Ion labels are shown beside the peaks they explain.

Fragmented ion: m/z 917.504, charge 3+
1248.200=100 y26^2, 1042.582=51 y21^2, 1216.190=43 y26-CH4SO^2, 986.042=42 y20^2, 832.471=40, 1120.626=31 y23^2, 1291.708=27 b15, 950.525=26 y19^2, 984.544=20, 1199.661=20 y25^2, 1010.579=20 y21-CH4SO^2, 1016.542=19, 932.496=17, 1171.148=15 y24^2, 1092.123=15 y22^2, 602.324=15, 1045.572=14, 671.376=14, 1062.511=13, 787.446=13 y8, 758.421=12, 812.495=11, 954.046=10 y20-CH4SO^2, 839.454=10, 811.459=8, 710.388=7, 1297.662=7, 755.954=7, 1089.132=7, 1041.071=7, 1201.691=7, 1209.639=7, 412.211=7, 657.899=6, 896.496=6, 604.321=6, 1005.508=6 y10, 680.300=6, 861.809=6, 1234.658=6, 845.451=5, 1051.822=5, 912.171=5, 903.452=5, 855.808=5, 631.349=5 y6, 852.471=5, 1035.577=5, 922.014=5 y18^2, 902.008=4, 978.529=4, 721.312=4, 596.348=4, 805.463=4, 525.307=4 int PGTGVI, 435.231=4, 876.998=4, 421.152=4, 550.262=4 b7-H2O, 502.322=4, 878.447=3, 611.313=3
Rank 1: PASPGTGVIAGGAVRIVLEM[Oxidation]AGVENALGK
Match probability: 90%
Mods: oxidation on M20; Elemental formula: C119H204N34O38S; Monoisotopic mass: 2749.4796 Da; Bond coverage: 13 of 28; Measured neutral mass: 2749.490 Da

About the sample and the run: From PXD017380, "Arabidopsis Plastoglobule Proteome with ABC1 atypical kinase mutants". Source organism: Arabidopsis thaliana. Proteins were cut into peptides with trypsin. Instrument | Q Exactive.